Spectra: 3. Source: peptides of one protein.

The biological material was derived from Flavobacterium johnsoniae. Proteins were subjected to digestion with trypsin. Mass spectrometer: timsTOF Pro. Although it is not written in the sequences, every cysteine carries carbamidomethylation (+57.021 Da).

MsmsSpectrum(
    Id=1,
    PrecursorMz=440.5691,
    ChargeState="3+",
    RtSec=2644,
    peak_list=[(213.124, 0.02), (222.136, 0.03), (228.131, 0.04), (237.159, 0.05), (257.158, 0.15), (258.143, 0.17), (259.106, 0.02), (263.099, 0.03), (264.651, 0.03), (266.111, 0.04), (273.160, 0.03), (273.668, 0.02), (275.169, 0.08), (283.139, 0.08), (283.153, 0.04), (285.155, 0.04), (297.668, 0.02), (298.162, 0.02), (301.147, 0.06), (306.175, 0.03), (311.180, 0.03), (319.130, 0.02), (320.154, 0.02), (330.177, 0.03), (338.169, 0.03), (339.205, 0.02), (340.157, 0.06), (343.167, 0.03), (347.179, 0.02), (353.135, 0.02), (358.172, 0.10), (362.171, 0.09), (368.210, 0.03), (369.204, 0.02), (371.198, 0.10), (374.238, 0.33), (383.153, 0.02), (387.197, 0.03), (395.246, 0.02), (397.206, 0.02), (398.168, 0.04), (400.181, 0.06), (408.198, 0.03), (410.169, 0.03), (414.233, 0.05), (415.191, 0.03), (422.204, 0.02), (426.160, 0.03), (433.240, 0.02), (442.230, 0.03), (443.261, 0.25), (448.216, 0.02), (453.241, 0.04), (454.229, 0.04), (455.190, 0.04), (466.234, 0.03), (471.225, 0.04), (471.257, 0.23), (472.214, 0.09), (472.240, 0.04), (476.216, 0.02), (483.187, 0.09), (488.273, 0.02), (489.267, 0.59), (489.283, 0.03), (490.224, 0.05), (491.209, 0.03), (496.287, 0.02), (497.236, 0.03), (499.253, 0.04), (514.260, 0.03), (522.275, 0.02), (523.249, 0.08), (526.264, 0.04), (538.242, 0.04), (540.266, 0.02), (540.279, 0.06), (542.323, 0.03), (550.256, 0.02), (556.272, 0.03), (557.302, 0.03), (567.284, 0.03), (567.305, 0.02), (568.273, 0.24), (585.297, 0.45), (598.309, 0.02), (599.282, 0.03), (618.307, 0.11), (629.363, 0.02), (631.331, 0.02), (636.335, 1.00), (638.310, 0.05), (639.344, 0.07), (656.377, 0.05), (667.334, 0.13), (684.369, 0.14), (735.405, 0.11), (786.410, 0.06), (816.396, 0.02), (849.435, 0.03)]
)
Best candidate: GKDGINVFDVQK
Estimated confidence: 99%
Fragment matches:
y2-H2O+ 257.158
y2-NH3+ 258.143
a3+ 273.160
y2+ 275.169
b3-H2O+ 283.139
internal GIN 285.155
b3+ 301.147
a4+ 330.177
b4-H2O+ 340.157
b4+ 358.172
internal VFD 362.171
y6++ 368.210
y3+ 374.238
internal DGIN 400.181
internal KDGI 414.233
a5+ 443.261
b5-H2O+ 453.241
b5-NH3+ 454.229
b5+ 471.257
y4-NH3+ 472.240
internal NVFD 476.216
y4+ 489.267
b10-H2O++ 514.260
a6+ 557.302
b6-H2O+ 567.284
b6-NH3+ 568.273
b6+ 585.297
y5+ 636.335
a7+ 656.377
b7-NH3+ 667.334
b7+ 684.369
y6+ 735.405
y7+ 849.435

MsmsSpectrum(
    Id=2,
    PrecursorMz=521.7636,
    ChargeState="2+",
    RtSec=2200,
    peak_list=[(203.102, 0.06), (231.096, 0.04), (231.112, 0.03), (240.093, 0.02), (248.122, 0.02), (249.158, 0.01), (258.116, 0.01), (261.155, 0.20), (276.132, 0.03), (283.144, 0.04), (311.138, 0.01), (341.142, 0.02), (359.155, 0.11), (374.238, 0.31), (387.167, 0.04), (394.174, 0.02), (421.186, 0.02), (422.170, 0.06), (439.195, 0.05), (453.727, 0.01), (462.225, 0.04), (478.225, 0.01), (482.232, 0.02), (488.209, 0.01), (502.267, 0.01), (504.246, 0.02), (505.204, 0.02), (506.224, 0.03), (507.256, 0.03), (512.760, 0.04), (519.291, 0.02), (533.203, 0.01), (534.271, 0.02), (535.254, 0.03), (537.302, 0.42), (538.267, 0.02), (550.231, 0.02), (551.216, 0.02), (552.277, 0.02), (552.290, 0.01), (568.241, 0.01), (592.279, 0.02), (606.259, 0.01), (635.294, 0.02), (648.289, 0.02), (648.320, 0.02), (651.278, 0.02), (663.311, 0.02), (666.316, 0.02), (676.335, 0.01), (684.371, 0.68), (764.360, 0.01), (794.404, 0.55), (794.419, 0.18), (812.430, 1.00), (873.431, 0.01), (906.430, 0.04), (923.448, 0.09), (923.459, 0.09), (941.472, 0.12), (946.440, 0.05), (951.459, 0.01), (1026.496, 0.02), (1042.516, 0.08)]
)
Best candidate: TEQFYLGGK
Estimated confidence: 99%
Fragment matches:
a2+ 203.102
b2+ 231.096
y3+ 261.155
internal QF 276.132
internal FY-CO 283.144
internal FY 311.138
b3-H2O+ 341.142
b3+ 359.155
y4+ 374.238
internal QFY 439.195
a4+ 478.225
b4-H2O+ 488.209
b4+ 506.224
p-H2O++ 512.760
y5+ 537.302
internal QFYL 552.277
internal EQFY 568.241
b5-H2O+ 651.278
y6+ 684.371
b6-H2O+ 764.360
y7+ 812.430
y8-H2O+ 923.459
y8+ 941.472
p+ 1042.516

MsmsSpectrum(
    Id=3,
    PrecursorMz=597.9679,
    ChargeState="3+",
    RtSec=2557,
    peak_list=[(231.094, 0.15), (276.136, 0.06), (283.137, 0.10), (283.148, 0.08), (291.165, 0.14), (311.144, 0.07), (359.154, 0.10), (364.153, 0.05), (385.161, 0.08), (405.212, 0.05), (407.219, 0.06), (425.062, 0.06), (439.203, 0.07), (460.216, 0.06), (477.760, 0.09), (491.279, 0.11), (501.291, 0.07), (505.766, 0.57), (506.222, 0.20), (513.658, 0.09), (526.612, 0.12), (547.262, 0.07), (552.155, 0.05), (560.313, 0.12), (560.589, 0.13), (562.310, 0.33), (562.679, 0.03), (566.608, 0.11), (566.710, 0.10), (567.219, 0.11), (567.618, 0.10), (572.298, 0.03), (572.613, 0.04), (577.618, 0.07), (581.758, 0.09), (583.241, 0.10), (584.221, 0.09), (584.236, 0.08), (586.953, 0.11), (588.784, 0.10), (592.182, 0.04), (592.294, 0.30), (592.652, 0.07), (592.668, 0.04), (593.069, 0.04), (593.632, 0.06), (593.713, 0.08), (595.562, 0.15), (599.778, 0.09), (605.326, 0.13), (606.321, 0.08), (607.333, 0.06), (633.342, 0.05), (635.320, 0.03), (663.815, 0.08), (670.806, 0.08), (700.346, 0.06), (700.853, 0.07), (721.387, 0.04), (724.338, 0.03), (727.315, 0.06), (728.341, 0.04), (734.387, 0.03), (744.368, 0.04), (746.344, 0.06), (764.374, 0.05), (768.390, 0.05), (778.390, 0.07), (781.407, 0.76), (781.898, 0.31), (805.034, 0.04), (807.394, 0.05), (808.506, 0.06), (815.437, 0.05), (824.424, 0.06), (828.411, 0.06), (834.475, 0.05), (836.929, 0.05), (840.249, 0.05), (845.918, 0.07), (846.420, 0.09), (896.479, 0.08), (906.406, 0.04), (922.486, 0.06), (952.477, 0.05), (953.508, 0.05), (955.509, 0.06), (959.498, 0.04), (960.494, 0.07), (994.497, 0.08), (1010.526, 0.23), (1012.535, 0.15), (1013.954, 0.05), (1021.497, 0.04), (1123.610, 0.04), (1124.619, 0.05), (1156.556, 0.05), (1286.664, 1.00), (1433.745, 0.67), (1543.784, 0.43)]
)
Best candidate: TEQFYLGGKYNTVSGK
Estimated confidence: 99%
Fragment matches:
b2+ 231.094
internal QF 276.136
y3+ 291.165
b3+ 359.154
y5+ 491.279
y10++ 505.766
b4+ 506.222
y11++ 562.310
p-NH3+++ 592.294
y6+ 605.326
y12-NH3++ 635.320
b6-H2O+ 764.374
y7+ 768.390
y14++ 781.407
y15-H2O++ 836.929
y15++ 845.918
y15++ iso1 846.420
y8+ 896.479
y9+ 953.508
y10+ 1010.526
y11+ 1123.610
y12+ 1286.664
y13+ 1433.745
y14-H2O+ 1543.784

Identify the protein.
Porin (SAMN05444388_101124, A0A1M5FVJ1).

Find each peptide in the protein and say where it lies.
GKDGINVFDVQK (33-44), TEQFYLGGK (397-405), TEQFYLGGKYNTVSGK (397-412).

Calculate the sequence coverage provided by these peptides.
Out of 483 residues, 28; that is 6%.